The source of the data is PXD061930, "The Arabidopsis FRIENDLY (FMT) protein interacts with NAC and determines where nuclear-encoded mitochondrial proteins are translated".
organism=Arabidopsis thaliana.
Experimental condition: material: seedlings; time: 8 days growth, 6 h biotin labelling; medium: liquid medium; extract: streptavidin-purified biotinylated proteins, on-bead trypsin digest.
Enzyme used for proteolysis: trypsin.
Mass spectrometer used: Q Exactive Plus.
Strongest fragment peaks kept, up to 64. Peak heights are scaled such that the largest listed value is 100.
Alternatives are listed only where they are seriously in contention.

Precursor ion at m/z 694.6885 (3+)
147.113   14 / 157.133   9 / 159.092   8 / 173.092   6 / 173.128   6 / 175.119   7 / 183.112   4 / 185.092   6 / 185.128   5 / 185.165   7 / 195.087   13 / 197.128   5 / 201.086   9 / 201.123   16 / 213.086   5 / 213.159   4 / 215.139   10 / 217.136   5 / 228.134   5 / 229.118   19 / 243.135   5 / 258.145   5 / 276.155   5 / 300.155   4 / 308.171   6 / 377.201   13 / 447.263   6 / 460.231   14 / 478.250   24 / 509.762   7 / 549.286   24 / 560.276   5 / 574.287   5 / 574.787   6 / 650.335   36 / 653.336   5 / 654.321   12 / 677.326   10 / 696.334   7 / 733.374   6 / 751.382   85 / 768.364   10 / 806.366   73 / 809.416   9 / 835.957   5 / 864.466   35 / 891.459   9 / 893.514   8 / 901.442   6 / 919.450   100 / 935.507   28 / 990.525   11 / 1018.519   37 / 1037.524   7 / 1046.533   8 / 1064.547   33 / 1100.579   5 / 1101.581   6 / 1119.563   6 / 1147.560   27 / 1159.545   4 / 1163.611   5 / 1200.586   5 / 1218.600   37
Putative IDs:
  VRYEEELVEAITTATTEK - 0.99
Mods: none
Formula: C90H148N22O34
Monoisotopic mass: 2081.0528 Da
Share of listed intensity explained: 83%
Cleavages seen: 13 of 17
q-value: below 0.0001
Precursor neutral mass: 2081.044 Da
Assigned peaks:
919.450  b7
751.382  y7
806.366  b6
1218.600  b10
1018.519  b8
650.335  y6
864.466  y8
1064.547  y10
935.507  y9
1147.560  b9
478.250  y4
549.286  y5
229.118  int VE
201.123  int VE-CO
147.113  y1
460.231  b7^2+
377.201  y3
990.525  a8
215.139  int IT
677.326  b5
891.459  a7
157.133  int AI-CO
201.086  int EA
1046.533  y10-H2O
509.762  b8^2+
185.165  int LV-CO
173.092  int TA
901.442  b7-H2O
733.374  y7-H2O
574.787  b9^2+ isotope
1119.563  a9
574.287  b9^2+
197.128  int IT-H2O
185.128  int AI
258.145  y2-H2O
276.155  y2
1163.611  y11
243.135  int EL
1200.586  b10-H2O
213.159  int LV
300.155  int VEA
Another precursor seems to contribute: GHLSVSDLLDYINPSHNAK (3+), giving b2 195.087, b3 308.171, y6 653.336, b7 696.334, b8 809.416, b10 1037.524